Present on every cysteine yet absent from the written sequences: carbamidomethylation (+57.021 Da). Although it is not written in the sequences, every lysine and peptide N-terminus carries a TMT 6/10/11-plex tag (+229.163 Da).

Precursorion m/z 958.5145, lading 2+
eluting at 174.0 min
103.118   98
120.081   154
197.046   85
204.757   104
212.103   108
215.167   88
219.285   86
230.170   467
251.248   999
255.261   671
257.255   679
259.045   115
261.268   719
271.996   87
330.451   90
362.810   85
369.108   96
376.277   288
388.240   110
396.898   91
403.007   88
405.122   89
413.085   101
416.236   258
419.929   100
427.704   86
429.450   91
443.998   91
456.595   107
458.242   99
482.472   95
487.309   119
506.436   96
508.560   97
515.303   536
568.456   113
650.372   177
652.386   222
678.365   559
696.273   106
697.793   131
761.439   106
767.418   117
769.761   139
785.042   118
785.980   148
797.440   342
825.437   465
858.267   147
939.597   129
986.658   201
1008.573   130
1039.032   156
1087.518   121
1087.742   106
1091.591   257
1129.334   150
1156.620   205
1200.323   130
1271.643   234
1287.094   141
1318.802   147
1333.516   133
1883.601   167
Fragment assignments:
376.28: y1
652.39: y3
767.42: y4
1091.59: y7
416.24: b2
515.30: b3
678.37: b4
825.44: b5
388.24: a2
487.31: a3
650.37: a4
797.44: a5
120.08: immonium F
230.17: intact tag
Likeliest peptide: GEVYFPNIDFEK - 0.99
Modified residues: only the fixed ones
Elemental formula: C85[13C]8H136N16[15N]2O25
Calculated monoisotopic mass: 1915.0133 Da
Mass error: +0.6 ppm
Cleavages seen: 7 of 11
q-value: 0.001
Source protein: Hydrocephalus-inducing protein (MGAL_10B001985, A0A8B6ER63)
Protein positions: 1158-1169
Residues the ladder does not order: G1-E2, P6-I8, F10-E11

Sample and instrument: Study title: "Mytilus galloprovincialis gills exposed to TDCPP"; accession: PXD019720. Source organism: Mytilus galloprovincialis. Experimental condition: run type: fraction series; material: gills; mixed conditions: control, solvent control (acetone) and TDCPP 10 µg/L at 7 and 28 days; extract: high pH reversed-phase peptide fraction; fraction: fraction 5. Cleaved with trypsin. Acquired on LTQ Orbitrap Elite.